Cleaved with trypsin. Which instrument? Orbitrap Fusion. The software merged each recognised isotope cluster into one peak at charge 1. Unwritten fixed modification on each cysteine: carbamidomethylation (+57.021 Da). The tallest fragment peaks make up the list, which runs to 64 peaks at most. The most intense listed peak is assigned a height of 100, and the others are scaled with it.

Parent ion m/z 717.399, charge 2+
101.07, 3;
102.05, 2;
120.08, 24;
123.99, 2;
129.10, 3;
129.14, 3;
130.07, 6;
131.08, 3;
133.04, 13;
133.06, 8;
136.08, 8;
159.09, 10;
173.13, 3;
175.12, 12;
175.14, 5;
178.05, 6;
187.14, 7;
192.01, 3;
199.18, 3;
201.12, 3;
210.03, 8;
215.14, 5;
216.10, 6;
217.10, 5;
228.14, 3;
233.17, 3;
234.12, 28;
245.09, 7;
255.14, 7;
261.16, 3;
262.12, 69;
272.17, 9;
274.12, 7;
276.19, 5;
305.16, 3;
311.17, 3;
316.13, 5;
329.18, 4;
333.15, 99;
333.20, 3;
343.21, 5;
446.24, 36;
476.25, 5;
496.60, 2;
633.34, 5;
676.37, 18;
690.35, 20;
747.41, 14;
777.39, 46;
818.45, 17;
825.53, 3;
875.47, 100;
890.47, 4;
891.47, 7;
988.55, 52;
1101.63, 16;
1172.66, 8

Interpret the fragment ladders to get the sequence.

Precursor neutral mass is 1432.783 Da (m/z 717.399, charge state 2+).

y ladder, starting at 19.018 for water plus a proton, read from the C-terminus:
y1 175.12: +156.10 = R
y2 272.17: +97.05 = P
y3 343.21: +71.04 = A
y 676.37: +333.16 = possibly F + W (order not shown)
y 747.41: +71.04 = A
y 818.45: +71.04 = A
y 875.47: +57.02 = G
y 988.55: +113.08 = L/I
y 1101.63: +113.08 = L/I
y 1172.66: +71.03 = A
Delta (MH+ - last y): 261.13 = possibly F + N (order not shown)

b-ion ladder, read starting at the N-terminus, from a single proton (1.007):
b2 262.12: +261.11 = possibly F + N (order not shown)
b3 333.15: +71.03 = A
b4 446.24: +113.09 = L/I

That gives <gap 261.11>ALLGAA<gap 333.16>APR; these steps do not settle the rest. L stands for leucine or isoleucine, which have the same mass.

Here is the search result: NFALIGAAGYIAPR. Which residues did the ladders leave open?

NF weighs 261.111, for the gap of 261.11.
GYI weighs 333.169, for the gap of 333.16.
The peptide's calculated mass is 1432.783 Da.

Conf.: 0.99
Marked peaks:
mz,ion
875.47,y9
333.15,b3
262.12,b2
988.55,y10
446.24,b4
234.12,a2
120.08,imm. F
676.37,y6
818.45,y8
1101.63,y11
747.41,y7
175.12,y1
272.17,y2
1172.66,y12
136.08,imm. Y
245.09,b2-NH3
255.14,y2-NH3
316.13,b3-NH3
343.21,y3
305.16,a3